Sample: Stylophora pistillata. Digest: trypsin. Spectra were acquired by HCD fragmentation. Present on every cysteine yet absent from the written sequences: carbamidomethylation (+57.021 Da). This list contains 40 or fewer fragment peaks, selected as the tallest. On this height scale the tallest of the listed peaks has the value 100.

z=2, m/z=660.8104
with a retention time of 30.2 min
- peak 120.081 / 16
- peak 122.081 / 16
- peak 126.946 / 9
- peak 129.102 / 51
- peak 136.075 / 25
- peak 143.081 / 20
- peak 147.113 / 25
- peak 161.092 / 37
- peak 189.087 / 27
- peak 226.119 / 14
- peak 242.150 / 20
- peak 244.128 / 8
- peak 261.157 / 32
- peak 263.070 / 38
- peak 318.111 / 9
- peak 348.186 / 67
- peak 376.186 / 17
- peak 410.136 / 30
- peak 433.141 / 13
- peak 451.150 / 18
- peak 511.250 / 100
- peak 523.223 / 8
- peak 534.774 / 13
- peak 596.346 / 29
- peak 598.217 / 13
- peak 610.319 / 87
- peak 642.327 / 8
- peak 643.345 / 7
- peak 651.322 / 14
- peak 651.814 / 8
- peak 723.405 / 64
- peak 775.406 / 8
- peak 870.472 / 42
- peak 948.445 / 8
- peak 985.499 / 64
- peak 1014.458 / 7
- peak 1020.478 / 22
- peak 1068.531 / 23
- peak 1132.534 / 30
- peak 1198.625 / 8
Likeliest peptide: STM[+15.9949]DFIVYSNK
Match confidence: very high, 99%
Modified residues: oxidation on M3; Formula: C58H89N13O20S; Mass error: -0.4 ppm; Explained intensity: 80%; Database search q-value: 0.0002; Protein: Oncoprotein-induced transcript 3 protein (Oit3, A0A2B4S170); Species: Stylophora pistillata; Neutral mass: 1319.606 Da
Identified fragments:
- y1, 147.113
- y2, 261.157
- y3, 348.186
- y4, 511.250
- y5, 610.319
- y6, 723.405
- y7, 870.472
- y8, 985.499
- y9, 1132.534
- b2, 189.087
- b4, 451.150
- b5, 598.217
- y1-18, 129.102
- y2-17, 244.128
- y9-64, 1068.531
- b3-18, 318.111
- b4-18, 433.141
- a2, 161.092
- int. M[+15.9949]D, 263.070
- int. DFI, 376.186
- int. M[+15.9949]DF, 410.136
- int. M[+15.9949]DFI, 523.223
- imm F, 120.081
- imm Y, 136.075